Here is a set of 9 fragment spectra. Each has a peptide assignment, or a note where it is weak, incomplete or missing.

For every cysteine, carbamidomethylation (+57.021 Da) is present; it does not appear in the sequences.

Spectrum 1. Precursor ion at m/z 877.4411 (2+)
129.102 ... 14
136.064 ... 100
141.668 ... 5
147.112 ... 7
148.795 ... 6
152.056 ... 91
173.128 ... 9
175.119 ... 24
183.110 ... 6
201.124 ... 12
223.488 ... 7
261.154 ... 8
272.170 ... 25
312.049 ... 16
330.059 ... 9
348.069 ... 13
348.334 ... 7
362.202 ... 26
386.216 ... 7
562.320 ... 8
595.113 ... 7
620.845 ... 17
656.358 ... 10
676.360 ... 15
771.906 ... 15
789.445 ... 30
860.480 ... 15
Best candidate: ISGSAS[Phospho]PTLAINTVTNK (confidence 95%)
Molecular formula: C71H125N20O29P
Error: +1.0 ppm
Protein: Forkhead box protein J3 (FOXJ3, Q9UPW0)
Position in protein: 194-210
Explained peaks: 147.112: y(1), 261.154: y(2), 362.202: y(3), 562.320: y(5), 676.360: y(6), 789.445: y(7), 860.480: y(8), 201.124: b(2), 129.102: y(1)-H2O, 620.845: y(12)-H3PO4(2+), 656.358: y(13)-H3PO4(2+), 771.906: y(16)-H3PO4(2+), 183.110: b(2)-H2O, 173.128: a(2)

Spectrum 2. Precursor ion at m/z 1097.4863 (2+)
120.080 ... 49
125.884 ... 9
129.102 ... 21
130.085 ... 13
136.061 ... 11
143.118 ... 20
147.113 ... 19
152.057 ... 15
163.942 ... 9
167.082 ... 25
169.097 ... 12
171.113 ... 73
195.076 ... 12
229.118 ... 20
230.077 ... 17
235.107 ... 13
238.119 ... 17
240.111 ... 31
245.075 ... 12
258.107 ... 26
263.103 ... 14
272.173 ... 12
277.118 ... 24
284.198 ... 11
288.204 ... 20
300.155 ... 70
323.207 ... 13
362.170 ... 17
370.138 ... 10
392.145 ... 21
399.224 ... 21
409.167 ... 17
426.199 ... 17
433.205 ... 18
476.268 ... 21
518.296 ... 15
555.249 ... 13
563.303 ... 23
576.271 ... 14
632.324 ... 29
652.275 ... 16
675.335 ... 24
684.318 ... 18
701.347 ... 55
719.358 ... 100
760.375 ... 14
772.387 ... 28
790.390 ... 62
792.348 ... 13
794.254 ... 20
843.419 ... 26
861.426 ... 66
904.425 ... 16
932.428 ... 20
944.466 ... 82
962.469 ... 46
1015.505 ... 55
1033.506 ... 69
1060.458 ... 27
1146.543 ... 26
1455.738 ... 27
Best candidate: VALDFEQEMATAASS[Phospho]SSLEK (confidence 85%) / VALDFEQEMATAAS[Phospho]SSSLEK (confidence 10%) / VALDFEQEMATAASSS[Phospho]SLEK (confidence 5%)
The fragments leave the site open.
Molecular formula: C89H145N22O38PS
Error: +1.5 ppm
Explained peaks, taking the likeliest candidate: 147.113: y(1), 476.268: y(4), 563.303: y(5), 1060.458: y(10), 171.113: b(2), 284.198: b(3), 399.224: b(4), 675.335: b(6), 932.428: b(8), 129.102: y(1)-H2O, 130.085: y(1)-NH3, 632.324: y(6)-H3PO4, 719.358: y(7)-H3PO4, 790.390: y(8)-H3PO4, 861.426: y(9)-H3PO4, 962.469: y(10)-H3PO4, 1033.506: y(11)-H3PO4, 143.118: a(2), 229.118: int(LD), 235.107: int(DF-CO), 258.107: int(EQ), 263.103: int(DF), 277.118: int(FE), 300.155: int(ALD), 392.145: int(DFE), 120.080: immonium F

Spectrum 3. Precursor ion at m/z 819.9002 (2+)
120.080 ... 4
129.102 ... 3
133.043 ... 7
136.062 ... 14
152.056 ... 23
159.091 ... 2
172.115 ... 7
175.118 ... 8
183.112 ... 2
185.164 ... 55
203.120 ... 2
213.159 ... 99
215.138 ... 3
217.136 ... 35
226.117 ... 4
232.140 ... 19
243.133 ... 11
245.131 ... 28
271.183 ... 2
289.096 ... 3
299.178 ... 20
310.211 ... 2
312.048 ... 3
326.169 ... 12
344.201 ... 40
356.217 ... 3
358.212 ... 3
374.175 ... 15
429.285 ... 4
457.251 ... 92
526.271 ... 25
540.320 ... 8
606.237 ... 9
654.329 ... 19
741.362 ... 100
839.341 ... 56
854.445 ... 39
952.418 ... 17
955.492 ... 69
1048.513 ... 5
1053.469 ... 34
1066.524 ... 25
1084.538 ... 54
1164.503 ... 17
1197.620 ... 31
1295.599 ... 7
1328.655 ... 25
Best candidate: LVMLETLSQS[Phospho]PQGR (confidence 99%)
Molecular formula: C66H116N19O25PS
Error: +0.6 ppm
Protein: Poly(rC)-binding protein 1 (PCBP1, Q15365)
Position in protein: 164-177
Explained peaks: 175.118: y(1), 232.140: y(2), 457.251: y(4), 839.341: y(7), 952.418: y(8), 1053.469: y(9), 1295.599: y(11), 213.159: b(2), 344.201: b(3), 526.271: y(5)-H3PO4, 606.237: y(5)-H2O, 654.329: y(6)-H3PO4, 741.362: y(7)-H3PO4, 854.445: y(8)-H3PO4, 955.492: y(9)-H3PO4, 1084.538: y(10)-H3PO4, 1164.503: y(10)-H2O, 1197.620: y(11)-H3PO4, 1328.655: y(12)-H3PO4, 185.164: a(2), 215.138: int(TL), 217.136: int(ML-CO), 226.117: int(PQ), 243.133: int(LE), 245.131: int(ML), 374.175: int(MLE)

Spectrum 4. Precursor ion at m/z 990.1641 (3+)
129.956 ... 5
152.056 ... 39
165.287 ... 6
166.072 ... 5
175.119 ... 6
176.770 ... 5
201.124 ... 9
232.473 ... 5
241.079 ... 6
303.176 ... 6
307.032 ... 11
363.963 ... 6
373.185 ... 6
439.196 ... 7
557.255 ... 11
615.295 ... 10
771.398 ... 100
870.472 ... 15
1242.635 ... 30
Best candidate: DLEQAISQRIQTN[Deamidated]NNPFQVPIEEQR (confidence 25%) / DLEQAISQRIQTNNN[Deamidated]PFQVPIEEQR (confidence 25%) / DLEQAISQRIQTNN[Deamidated]NPFQVPIEEQR (confidence 20%) / DLEQAISQRIQ[Deamidated]TNNNPFQVPIEEQR (confidence 5%)
Explained peaks, taking the likeliest candidate: 175.119: y(1), 303.176: y(2), 771.398: y(6), 870.472: y(7), 1242.635: y(10), 557.255: b(5), 201.124: a(2), 373.185: int(PFQ)

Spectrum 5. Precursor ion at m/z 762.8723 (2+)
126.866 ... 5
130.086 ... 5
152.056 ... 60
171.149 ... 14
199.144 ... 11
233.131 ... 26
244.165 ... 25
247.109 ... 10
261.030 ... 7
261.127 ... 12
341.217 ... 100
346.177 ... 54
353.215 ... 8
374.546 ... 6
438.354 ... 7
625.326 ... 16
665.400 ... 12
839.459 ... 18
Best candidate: VVM[Oxidation]LETLSQS[Phospho]PPK (confidence 65%) / VVM[Oxidation]LETLS[Phospho]QSPPK (confidence 20%)
The fragments leave the site open.
Protein: Poly(rC)-binding protein 2 (PCBP2, Q15366)
Position in protein: 164-176
Explained peaks, taking the likeliest candidate: 244.165: y(2), 341.217: y(3), 199.144: b(2), 346.177: b(3), 130.086: y(1)-NH3, 625.326: y(6)-H3PO4, 839.459: y(8)-H3PO4, 171.149: a(2), 233.131: int(M[Oxidation]L-CO), 247.109: int(VM[Oxidation]), 261.127: int(M[Oxidation]L)

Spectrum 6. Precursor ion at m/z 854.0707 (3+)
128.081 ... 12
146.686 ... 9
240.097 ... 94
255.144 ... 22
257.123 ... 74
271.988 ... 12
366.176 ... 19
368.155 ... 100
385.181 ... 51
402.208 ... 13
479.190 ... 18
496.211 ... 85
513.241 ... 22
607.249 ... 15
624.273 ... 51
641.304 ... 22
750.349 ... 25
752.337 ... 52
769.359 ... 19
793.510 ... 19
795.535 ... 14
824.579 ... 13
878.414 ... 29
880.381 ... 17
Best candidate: QQQQQQQQQQQQQQQQQQHV (confidence 90%)
Molecular formula: C101H162N40O39
Error: -0.8 ppm
Protein: Vascular endothelial zinc finger 1 (VEZF1, Q14119)
Position in protein: 337-356
Explained peaks: 255.144: y(2), 257.123: b(2), 385.181: b(3), 513.241: b(4), 641.304: b(5), 769.359: b(6), 366.176: y(3)-NH3, 750.349: y(6)-NH3, 878.414: y(7)-NH3, 240.097: b(2)-NH3, 368.155: b(3)-NH3, 496.211: b(4)-NH3, 624.273: b(5)-NH3, 752.337: b(6)-NH3, 880.381: b(7)-NH3

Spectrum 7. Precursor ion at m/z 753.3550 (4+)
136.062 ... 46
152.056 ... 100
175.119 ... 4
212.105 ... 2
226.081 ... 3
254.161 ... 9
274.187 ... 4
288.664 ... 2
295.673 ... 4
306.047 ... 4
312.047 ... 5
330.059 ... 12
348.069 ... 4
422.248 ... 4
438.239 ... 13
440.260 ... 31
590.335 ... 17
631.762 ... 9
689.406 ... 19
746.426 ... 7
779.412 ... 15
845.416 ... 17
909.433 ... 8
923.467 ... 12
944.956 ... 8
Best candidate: PRPAPAVGEAEDKENQQATSGPNQPS[Phospho]VR (confidence 99%)
Molecular formula: C121H197N40O48P
Error: -1.1 ppm
Protein: Y-box-binding protein 3 (YBX3, P16989)
Position in protein: 299-326
Explained peaks: 175.119: y(1), 274.187: y(2), 254.161: b(2), 422.248: b(4), 590.335: b(6), 295.673: b(6)(2+), 689.406: b(7), 746.426: b(8), 438.239: b(9)(2+), 845.416: b(16)(2+), 909.433: b(17)(2+), 944.956: b(18)(2+), 440.260: y(4)-H3PO4, 779.412: y(7)-H3PO4, 923.467: y(9)-H3PO4

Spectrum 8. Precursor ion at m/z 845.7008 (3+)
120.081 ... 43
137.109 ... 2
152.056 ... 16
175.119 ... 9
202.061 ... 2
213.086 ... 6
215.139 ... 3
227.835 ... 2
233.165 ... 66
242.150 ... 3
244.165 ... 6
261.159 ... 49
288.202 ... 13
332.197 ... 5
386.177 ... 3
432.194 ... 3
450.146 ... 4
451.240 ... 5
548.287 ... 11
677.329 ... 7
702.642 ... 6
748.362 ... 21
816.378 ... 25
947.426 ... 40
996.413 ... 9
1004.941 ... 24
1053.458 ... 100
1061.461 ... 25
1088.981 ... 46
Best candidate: FLAPDFDRWLDES[Phospho]DAEMELR (confidence 99%)
Molecular formula: C109H160N27O39PS
Error: -0.8 ppm
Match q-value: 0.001
Protein: Very-long-chain (3R)-3-hydroxyacyl-CoA dehydratase 3 (HACD3, Q9P035)
Position in protein: 102-121
Explained peaks: 175.119: y(1), 288.202: y(2), 548.287: y(4), 677.329: y(5), 748.362: y(6), 432.194: y(7)(2+), 996.413: y(15)(2+), 261.159: b(2), 332.197: b(3), 1061.461: y(9)-H3PO4, 816.378: y(13)-H3PO4(2+), 947.426: y(15)-H3PO4(2+), 1004.941: y(16)-H3PO4(2+), 1053.458: y(17)-H3PO4(2+), 1088.981: y(18)-H3PO4(2+), 233.165: a(2), 213.086: int(PD), 120.081: immonium F

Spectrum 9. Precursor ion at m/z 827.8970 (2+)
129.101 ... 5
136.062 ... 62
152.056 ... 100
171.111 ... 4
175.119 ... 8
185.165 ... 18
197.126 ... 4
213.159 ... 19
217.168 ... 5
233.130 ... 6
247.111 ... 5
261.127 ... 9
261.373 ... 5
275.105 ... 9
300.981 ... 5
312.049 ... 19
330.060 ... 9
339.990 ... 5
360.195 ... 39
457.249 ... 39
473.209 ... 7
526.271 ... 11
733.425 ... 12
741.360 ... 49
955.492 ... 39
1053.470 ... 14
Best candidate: LVM[Oxidation]LETLSQS[Phospho]PQGR (confidence 70%)
Explained peaks: 175.119: y(1), 457.249: y(4), 1053.470: y(9), 213.159: b(2), 360.195: b(3), 526.271: y(5)-H3PO4, 741.360: y(7)-H3PO4, 955.492: y(9)-H3PO4, 185.165: a(2), 233.130: int(M[Oxidation]L-CO), 247.111: int(VM[Oxidation]), 261.127: int(M[Oxidation]L)

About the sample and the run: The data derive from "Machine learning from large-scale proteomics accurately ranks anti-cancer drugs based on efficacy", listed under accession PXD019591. organism=Homo sapiens. The digestion used trypsin. Instrument: Q Exactive Plus.